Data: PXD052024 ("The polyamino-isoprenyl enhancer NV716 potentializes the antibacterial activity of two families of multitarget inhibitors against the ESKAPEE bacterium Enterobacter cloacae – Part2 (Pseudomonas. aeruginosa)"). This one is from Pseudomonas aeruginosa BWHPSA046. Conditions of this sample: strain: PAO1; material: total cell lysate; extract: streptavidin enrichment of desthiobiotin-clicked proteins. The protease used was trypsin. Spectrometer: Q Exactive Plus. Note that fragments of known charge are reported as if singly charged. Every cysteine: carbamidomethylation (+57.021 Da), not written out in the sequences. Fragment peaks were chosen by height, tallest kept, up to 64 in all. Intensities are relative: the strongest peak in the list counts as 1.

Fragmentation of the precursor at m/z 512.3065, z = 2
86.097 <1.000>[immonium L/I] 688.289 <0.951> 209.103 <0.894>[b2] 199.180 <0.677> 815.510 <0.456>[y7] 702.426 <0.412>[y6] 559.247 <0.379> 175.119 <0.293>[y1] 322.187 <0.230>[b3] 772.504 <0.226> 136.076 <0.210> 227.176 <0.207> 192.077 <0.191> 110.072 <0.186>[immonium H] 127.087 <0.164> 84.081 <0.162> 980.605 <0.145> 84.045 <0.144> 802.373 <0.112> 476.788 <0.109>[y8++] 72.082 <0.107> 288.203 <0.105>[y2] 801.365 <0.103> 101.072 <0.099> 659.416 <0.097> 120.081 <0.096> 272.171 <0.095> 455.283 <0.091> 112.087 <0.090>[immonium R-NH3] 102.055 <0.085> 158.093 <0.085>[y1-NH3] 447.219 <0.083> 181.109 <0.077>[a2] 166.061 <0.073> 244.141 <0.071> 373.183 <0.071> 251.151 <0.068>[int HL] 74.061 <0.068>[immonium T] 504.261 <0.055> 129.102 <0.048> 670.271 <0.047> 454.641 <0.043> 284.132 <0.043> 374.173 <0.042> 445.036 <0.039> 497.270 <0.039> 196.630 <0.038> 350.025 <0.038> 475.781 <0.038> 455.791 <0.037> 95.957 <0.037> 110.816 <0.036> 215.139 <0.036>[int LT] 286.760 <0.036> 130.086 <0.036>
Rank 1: AHLTAK[Carbamyl]ALR (good, 90%)
Mods: carbamylation on K6
Chemical formula: C44H78N16O12
Theoretical neutral mass: 1022.5985 Da
Mass error: -0.1 ppm
Cleavages seen: 5 of 8
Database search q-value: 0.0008
Measured neutral mass: 1022.598 Da
Residues the ladder does not order: T4-A7